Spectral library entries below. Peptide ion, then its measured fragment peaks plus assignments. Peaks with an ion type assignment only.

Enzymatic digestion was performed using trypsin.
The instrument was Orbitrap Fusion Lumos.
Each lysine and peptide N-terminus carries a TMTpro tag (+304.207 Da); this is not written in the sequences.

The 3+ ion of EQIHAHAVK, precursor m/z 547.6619
110.071	658	imm(H)
209.104	274	int(HA)
251.150	93	int(IH)
280.141	142	int(AHA)
379.746	223	y4^2
406.733	877	b4^2
415.266	166	y5^2
434.258	230	b1
442.250	309	b5^2
451.321	760	y1
510.780	529	b6^2
550.388	814	y2
562.316	685	b2
621.425	931	y3
647.406	208	a3
675.401	999	b3
758.486	428	y4
784.464	153	a4
812.460	633	b4
829.525	225	y5
883.493	365	b5
966.581	123	y6
Match probability: 99%

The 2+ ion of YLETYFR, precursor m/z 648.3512
120.080	481	imm(F)
175.119	749	y1
305.160	485	y2-NH3
305.215	177	intact tag
322.187	174	y2
440.282	199	a1
468.224	150	y3-NH3
468.278	512	b1
485.248	134	y3
581.362	360	b2
586.296	999	y4
710.403	704	b3
715.338	162	y5
793.444	292	b4-H2O
811.453	778	b4
828.423	361	y6
946.519	137	a5
956.500	154	b5-H2O
974.515	296	b5
Match probability: 99%

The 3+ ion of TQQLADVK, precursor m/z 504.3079
305.215	274	intact tag
406.262	199	b1
451.320	999	y1
534.322	438	b2
550.391	238	y2
662.380	641	b3
665.417	238	y3
736.456	106	y4
Match probability: 99%

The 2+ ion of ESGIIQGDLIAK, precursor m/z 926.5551
305.217	207	intact tag
434.254	227	b1
451.320	999	y1
521.288	325	b2
522.359	656	y2
578.308	387	b3
635.441	329	y3
691.397	663	b4
748.524	264	y4
804.480	628	b5
920.576	403	y6
932.540	387	b6
1048.632	435	y7
1104.589	464	b8
1217.667	381	b9
1401.814	303	b11
Match probability: 99%